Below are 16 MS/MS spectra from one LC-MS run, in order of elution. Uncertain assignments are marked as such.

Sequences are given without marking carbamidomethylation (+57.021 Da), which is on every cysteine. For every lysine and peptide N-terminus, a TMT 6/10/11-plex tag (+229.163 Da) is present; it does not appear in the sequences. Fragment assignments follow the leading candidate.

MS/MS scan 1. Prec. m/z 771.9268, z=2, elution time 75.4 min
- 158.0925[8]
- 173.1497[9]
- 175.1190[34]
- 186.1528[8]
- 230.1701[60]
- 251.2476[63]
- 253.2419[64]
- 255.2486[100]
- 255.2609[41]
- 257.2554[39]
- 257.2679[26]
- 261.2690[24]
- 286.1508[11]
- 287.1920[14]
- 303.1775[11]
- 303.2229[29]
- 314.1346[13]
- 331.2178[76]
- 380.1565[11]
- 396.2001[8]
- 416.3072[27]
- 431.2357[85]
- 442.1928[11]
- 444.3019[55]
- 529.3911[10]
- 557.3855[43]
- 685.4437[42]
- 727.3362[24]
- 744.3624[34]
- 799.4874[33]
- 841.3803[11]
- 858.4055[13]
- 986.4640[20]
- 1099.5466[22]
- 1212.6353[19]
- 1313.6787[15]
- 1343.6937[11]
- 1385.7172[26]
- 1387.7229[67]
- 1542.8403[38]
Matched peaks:
158.0925: y1-NH3
175.1190: y1
230.1701: whole tag
286.1508: y2-NH3
303.1775: y2
303.2229: a1
314.1346: int PTD
331.2178: b1
416.3072: a2
431.2357: y3
442.1928: int PTDQ
444.3019: b2
529.3911: a3
557.3855: b3
685.4437: b4
727.3362: y6-NH3
744.3624: y6
799.4874: b5
841.3803: y7-NH3
858.4055: y7
986.4640: y8
1099.5466: y9
1212.6353: y10
1542.8403: precursor
Putative peptide: TIIQNPTDQQR
Probability: 99%
Modified residues: only the fixed ones
Formula: C62[13C]4H112N19[15N]O22
Error: +1.7 ppm

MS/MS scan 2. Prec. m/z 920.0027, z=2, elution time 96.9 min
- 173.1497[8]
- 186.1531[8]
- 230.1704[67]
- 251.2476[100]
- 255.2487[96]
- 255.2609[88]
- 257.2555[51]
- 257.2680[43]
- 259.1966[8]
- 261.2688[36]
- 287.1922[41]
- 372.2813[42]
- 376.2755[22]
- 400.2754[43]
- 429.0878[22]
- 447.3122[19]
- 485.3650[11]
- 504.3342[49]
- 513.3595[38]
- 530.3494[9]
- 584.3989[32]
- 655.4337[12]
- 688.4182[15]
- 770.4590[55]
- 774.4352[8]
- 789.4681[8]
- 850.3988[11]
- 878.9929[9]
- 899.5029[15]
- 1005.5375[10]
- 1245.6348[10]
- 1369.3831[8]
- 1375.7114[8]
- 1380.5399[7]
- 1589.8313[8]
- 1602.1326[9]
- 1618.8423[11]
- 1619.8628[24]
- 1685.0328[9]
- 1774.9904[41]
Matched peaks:
230.1704: whole tag
259.1966: a1
287.1922: b1
372.2813: a2
376.2755: y1
400.2754: b2
447.3122: y2
485.3650: a3
513.3595: b3
530.3494: y3-CH4SO
584.3989: b4
655.4337: b5
688.4182: y5-CH4SO
770.4590: b6
789.4681: y6-CH4SO
899.5029: b7
1005.5375: y8-CH4SO
Putative peptide: GILAADESTGTM(+15.99)AK
Probability: 99%
Modified residues: oxidation on M12
Formula: C72[13C]8H137N17[15N]2O27S
Error: +2.6 ppm

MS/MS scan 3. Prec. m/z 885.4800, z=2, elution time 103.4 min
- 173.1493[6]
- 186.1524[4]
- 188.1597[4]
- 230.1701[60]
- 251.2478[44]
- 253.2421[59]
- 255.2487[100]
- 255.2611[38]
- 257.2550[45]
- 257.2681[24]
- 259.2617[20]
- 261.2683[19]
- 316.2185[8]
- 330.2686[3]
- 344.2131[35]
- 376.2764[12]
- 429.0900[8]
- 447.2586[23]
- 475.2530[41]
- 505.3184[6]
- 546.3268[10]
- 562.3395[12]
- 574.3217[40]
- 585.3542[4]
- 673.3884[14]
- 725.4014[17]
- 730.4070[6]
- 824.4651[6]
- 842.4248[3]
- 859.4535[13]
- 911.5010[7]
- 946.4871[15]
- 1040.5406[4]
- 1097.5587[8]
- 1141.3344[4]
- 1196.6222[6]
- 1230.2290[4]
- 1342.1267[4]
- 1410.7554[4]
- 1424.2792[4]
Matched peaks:
230.1701: whole tag
316.2185: a1
344.2131: b1
376.2764: y1
447.2586: a2
475.2530: b2
505.3184: y2
546.3268: a3
562.3395: y3
574.3217: b3
673.3884: b4
725.4014: y4
730.4070: b5
824.4651: y5
842.4248: b6-NH3
859.4535: b6
911.5010: y6
946.4871: b7
1040.5406: y7
1097.5587: y8
1196.6222: y9
Putative peptide: NMVVGESVYGEK
Probability: 99%
Modified residues: only the fixed ones
Formula: C72[13C]8H130N16[15N]2O24S
Error: +1.1 ppm

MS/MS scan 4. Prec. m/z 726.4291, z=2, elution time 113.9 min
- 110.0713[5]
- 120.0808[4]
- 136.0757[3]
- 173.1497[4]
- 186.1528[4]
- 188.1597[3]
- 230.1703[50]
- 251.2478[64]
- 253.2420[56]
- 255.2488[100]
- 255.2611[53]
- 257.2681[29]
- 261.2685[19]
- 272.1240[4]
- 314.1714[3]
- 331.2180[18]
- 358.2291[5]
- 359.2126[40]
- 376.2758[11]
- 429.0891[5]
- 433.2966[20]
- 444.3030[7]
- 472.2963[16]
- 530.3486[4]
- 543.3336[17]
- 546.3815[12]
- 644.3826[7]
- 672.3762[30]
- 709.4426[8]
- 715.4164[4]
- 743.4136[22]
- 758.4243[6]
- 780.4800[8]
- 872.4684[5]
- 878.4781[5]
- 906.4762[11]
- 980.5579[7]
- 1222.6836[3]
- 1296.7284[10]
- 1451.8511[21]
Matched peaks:
136.0757: immonium Y
230.1703: whole tag
272.1240: int AEA
314.1714: int IAE
331.2180: a1
359.2126: b1
376.2758: y1
433.2966: y2
444.3030: a2
472.2963: b2
543.3336: b3
546.3815: y3
644.3826: a4
672.3762: b4
709.4426: y4
715.4164: a5
743.4136: b5
780.4800: y5
878.4781: a6
906.4762: b6
980.5579: y7
1451.8511: precursor
Putative peptide: EIAEAYLGK
Probability: 99%
Modified residues: only the fixed ones
Formula: C61[13C]8H112N12[15N]2O19
Error: -0.1 ppm

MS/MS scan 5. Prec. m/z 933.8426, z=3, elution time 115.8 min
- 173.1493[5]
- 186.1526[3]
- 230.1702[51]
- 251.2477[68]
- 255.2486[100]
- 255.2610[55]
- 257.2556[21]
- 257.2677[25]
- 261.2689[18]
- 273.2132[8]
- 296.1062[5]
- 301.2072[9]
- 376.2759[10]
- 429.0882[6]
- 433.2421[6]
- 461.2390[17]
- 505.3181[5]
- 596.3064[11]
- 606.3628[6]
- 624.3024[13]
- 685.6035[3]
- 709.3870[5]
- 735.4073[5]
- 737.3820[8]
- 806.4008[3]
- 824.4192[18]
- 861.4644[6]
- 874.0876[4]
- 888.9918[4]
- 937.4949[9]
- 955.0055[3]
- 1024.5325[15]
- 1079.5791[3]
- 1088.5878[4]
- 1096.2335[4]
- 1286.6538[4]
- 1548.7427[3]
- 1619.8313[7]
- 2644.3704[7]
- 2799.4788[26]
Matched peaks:
230.1702: whole tag
273.2132: a1
301.2072: b1
376.2759: y1
433.2421: a2
461.2390: b2
505.3181: y2
596.3064: a3
606.3628: y3
624.3024: b3
709.3870: a4
735.4073: y4
737.3820: b4
806.4008: b5-H2O
824.4192: b5
861.4644: b11^2
937.4949: b6
1024.5325: b7
1088.5878: y15^2
Putative peptide: ACYLSLSPQKDETLETEK
Probability: 99%
Modified residues: only the fixed ones
Formula: C114[13C]12H206N25[15N]3O40S
Error: +2.8 ppm

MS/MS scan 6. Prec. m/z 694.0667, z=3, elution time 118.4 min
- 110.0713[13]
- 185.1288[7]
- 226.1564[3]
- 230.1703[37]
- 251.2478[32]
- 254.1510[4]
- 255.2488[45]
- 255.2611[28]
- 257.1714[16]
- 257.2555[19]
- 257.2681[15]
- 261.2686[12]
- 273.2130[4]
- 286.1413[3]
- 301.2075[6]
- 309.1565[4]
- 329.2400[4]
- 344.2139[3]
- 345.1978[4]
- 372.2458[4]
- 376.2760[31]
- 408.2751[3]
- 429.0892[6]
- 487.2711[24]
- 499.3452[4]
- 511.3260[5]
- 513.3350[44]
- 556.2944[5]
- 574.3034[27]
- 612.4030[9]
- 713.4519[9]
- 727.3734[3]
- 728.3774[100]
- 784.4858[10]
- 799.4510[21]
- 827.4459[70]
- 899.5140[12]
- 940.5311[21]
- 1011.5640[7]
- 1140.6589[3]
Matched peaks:
110.0713: immonium H
185.1288: int LA
230.1703: whole tag
254.1510: int PGV
257.1714: y2^2
273.2130: a1
286.1413: int AVD
301.2075: b1
372.2458: b2
376.2760: y1
487.2711: b3
513.3350: y2
556.2944: b4-H2O
574.3034: b4
612.4030: y3
713.4519: y4
728.3774: b6
784.4858: y5
799.4510: a7
827.4459: b7
899.5140: y6
940.5311: b8
1011.5640: b9
1140.6589: y9
Putative peptide: AADSPGVLAAVDATVHK
Probability: 99%
Modified residues: only the fixed ones
Formula: C86[13C]8H156N22[15N]2O28
Error: +2.5 ppm

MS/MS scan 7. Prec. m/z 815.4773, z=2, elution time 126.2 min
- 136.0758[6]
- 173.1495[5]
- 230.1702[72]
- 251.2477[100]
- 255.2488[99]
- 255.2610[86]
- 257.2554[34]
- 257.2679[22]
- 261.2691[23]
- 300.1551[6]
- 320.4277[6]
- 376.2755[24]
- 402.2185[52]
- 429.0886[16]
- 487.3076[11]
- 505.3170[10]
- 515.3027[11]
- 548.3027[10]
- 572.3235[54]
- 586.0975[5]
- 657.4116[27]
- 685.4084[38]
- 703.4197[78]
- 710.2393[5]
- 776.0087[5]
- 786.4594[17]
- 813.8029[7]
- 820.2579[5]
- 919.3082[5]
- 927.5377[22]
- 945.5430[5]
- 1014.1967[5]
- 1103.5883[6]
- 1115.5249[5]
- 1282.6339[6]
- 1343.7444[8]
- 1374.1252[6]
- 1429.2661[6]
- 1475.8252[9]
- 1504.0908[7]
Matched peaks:
230.1702: whole tag
300.1551: int GIE
376.2755: y1
402.2185: b2
487.3076: a3
505.3170: y2
515.3027: b3
572.3235: b4
657.4116: a5
685.4084: b5
703.4197: y4
927.5377: b7
945.5430: y6
Putative peptide: GDLGIEIPTEK
Probability: 99%
Modified residues: only the fixed ones
Formula: C67[13C]8H126N14[15N]2O23
Error: +0.6 ppm

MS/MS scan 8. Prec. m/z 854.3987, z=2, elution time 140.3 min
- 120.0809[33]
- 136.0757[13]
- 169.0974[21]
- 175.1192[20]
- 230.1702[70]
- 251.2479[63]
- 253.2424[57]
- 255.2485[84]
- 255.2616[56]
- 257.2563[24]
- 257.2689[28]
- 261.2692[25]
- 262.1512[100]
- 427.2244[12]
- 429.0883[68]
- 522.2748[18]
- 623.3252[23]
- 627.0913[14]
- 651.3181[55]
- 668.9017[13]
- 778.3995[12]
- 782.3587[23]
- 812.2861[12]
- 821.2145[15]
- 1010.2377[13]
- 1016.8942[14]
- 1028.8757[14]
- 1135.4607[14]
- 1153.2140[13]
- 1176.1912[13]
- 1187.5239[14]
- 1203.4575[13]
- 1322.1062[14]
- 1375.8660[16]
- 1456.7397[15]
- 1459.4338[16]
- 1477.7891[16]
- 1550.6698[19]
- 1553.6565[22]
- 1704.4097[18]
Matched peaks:
120.0809: immonium F
136.0757: immonium Y
175.1192: y1
230.1702: whole tag
262.1512: y2
522.2748: b2
623.3252: a3
651.3181: b3
782.3587: b4
Putative peptide: YEEMFPAFSDSR
Probability: 90%
Modified residues: only the fixed ones
Formula: C74[13C]4H111N16[15N]O24S
Error: +0.9 ppm

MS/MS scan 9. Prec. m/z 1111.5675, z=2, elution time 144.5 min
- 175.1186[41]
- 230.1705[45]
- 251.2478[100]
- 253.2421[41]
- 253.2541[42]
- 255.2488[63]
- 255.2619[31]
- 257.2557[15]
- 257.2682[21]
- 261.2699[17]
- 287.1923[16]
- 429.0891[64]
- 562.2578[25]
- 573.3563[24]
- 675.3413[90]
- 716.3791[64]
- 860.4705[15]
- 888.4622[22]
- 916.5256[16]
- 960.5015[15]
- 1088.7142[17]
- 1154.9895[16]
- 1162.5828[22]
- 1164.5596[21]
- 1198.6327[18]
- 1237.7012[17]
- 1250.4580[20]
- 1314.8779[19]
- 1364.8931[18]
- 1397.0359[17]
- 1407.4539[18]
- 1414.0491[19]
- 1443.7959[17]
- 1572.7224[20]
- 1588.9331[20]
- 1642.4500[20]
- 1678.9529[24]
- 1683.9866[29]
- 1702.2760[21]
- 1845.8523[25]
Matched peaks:
175.1186: y1
230.1705: whole tag
287.1923: b1
562.2578: y5
675.3413: y6
716.3791: b6
860.4705: a8
888.4622: b8
1164.5596: y11
Putative peptide: GTGGVDTAAVGGIFDISNADR
Probability: 90%
Modified residues: only the fixed ones
Formula: C91[13C]4H153N26[15N]O34
Error: +1.2 ppm

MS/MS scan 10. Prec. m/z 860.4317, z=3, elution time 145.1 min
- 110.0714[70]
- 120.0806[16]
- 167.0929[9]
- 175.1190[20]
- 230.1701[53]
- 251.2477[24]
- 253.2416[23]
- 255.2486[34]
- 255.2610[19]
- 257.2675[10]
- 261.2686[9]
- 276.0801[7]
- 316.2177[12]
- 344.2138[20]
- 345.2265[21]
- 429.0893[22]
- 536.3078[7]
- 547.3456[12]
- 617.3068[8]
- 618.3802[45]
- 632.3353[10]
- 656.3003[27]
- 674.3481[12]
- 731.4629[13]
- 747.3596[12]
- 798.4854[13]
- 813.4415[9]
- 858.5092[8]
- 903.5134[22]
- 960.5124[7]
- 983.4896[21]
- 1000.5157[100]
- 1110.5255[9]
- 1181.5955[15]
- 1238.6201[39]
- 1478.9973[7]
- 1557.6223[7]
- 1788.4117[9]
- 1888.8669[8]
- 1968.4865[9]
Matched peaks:
120.0806: immonium F
175.1190: y1
230.1701: whole tag
316.2177: a1
344.2138: b1
345.2265: y3
617.3068: int PPGFAF
632.3353: y6
656.3003: int PRDATD
747.3596: y7
813.4415: b6
960.5124: b7
983.4896: y9-NH3
1000.5157: y9
Putative peptide: NPPGFAFVEFEDPRDATDAVR
Probability: 90%
Modified residues: only the fixed ones
Formula: C113[13C]4H172N29[15N]O36
Error: +3.0 ppm

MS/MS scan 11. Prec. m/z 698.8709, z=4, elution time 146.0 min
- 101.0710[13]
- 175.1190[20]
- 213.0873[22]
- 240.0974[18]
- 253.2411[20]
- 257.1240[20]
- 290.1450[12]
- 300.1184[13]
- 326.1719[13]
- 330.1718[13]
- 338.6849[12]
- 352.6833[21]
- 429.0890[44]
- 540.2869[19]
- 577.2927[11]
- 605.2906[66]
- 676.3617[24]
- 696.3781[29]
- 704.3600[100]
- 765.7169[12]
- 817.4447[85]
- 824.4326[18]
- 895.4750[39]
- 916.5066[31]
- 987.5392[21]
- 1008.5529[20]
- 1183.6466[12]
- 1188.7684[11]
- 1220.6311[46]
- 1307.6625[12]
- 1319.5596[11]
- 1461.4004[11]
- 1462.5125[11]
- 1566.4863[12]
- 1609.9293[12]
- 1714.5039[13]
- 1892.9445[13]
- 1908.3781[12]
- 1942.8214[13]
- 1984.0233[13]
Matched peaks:
101.0710: immonium Q
175.1190: y1
213.0873: int PD
257.1240: int QQ
290.1450: y2
300.1184: int SPD
326.1719: int PDI
540.2869: y4
577.2927: a3
605.2906: b3
676.3617: a4
696.3781: y6
704.3600: b4
817.4447: b5
824.4326: y7
895.4750: y8
916.5066: b6
987.5392: b7
1008.5529: y9
1220.6311: y11
1307.6625: y12
Putative peptide: TCNVLVALEQQSPDIAQGVHIDR
Probability: 99%
Modified residues: only the fixed ones
Formula: C116[13C]4H199N34[15N]O39S
Error: +2.0 ppm

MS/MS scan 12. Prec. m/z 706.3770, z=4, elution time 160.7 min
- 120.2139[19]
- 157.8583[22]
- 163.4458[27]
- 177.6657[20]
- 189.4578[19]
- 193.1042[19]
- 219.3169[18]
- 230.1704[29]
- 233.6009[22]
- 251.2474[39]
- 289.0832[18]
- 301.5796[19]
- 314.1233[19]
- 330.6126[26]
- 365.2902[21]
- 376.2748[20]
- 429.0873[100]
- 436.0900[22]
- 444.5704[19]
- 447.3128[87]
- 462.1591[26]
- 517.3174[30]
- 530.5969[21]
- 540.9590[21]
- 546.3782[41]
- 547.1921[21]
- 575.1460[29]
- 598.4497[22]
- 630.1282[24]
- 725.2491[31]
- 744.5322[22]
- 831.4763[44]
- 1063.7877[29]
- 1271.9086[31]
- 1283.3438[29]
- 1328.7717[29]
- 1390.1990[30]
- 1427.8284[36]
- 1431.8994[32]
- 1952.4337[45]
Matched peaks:
230.1704: whole tag
376.2748: y1
447.3128: y2
517.3174: b3
546.3782: y3
831.4763: b6
Putative peptide: ISSINSISALCEATGADVEEVAK
Probability: 60%

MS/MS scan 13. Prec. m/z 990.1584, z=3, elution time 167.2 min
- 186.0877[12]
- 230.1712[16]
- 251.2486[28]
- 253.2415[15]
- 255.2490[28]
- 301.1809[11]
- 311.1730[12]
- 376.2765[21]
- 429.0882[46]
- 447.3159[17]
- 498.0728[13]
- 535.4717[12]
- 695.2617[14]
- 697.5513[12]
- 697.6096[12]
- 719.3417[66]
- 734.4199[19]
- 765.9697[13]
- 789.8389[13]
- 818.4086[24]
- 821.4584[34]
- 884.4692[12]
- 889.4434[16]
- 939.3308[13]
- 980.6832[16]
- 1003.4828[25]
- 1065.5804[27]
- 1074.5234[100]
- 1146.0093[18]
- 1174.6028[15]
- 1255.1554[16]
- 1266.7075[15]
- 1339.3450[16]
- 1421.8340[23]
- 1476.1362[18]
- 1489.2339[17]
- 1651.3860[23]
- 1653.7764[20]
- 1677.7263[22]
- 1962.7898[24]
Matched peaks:
230.1712: whole tag
376.2765: y1
447.3159: y2
719.3417: b5
734.4199: y5
818.4086: b6
821.4584: y6
889.4434: b7
1003.4828: b8
1065.5804: y8
1074.5234: b9
Putative peptide: AESSDVANAVLDGADCVMLSGETAK
Probability: 90%
Modified residues: only the fixed ones
Formula: C117[13C]8H208N30[15N]2O46S2
Error: -1.3 ppm

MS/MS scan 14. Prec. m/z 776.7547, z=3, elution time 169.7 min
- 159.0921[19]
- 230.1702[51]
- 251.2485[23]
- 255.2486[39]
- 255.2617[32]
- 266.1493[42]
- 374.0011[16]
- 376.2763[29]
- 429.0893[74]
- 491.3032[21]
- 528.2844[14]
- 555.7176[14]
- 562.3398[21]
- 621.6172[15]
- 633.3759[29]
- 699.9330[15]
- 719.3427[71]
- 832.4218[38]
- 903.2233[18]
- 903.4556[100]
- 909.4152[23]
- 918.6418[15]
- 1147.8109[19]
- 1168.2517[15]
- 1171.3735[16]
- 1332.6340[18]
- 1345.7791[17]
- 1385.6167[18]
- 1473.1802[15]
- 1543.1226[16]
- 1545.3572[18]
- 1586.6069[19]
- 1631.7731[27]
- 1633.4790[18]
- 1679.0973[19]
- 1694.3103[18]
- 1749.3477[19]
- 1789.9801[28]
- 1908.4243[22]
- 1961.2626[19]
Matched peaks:
159.0921: immonium W
230.1702: whole tag
266.1493: int APP
376.2763: y1
491.3032: y2
528.2844: int LWDL
562.3398: y3
633.3759: y4
719.3427: b5
832.4218: b6
903.4556: b7
Putative peptide: ESDTGLAPPALWDLAADK
Probability: 90%
Modified residues: only the fixed ones
Formula: C99[13C]8H168N22[15N]2O33
Error: +0.3 ppm

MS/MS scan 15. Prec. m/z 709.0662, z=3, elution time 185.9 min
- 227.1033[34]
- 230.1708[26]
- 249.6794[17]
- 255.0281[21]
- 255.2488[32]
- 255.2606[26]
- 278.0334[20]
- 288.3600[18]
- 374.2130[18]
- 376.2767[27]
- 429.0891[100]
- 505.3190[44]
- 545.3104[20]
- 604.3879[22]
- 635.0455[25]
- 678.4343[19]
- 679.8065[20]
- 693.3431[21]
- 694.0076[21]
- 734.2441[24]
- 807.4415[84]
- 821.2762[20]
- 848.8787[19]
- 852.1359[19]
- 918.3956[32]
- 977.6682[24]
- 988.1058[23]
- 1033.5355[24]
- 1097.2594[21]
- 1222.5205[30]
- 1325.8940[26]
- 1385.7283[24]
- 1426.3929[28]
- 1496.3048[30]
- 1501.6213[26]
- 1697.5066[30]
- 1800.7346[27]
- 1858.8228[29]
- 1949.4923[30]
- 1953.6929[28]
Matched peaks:
230.1708: whole tag
376.2767: y1
505.3190: y2
545.3104: b3
604.3879: y3
807.4415: b5
1033.5355: b7
Putative peptide: VSEYVPEIVEFVEK
Probability: 90%
Modified residues: only the fixed ones
Formula: C94[13C]8H159N17[15N]2O29
Error: +0.4 ppm

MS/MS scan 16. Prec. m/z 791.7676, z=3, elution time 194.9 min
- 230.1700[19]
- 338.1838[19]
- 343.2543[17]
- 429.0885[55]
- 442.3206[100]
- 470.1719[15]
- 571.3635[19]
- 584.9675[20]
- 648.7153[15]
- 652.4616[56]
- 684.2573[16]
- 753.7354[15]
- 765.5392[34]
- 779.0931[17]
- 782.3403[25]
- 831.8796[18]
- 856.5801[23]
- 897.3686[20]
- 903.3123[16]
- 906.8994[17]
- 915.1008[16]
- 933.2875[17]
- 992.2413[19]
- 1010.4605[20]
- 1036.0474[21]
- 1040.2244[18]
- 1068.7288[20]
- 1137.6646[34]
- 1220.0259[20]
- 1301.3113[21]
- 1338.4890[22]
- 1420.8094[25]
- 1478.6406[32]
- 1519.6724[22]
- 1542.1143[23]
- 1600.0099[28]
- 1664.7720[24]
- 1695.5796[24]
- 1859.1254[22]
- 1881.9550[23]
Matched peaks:
230.1700: whole tag
338.1838: y2
343.2543: b1
442.3206: b2
652.4616: b4
765.5392: b5
782.3403: y7
897.3686: y8
1010.4605: y9
1137.6646: b9
Putative peptide: LVPLLEAGDIIIDGGNSEYR
Probability: 90%
Modified residues: only the fixed ones
Formula: C103[13C]4H174N25[15N]O34
Error: +0.8 ppm

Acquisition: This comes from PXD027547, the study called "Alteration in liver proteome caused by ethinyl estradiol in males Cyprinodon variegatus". Species: Cyprinodon variegatus. Conditions of this sample: run type: fraction series; material: liver; sex: male; TMT mix: 5 ethinyl estradiol 100 ng/L pools and 5 solvent control (DMSO) pools; time: 7 days exposure. Enzymatic digestion was performed using trypsin. The spectra were recorded on LTQ Orbitrap Elite.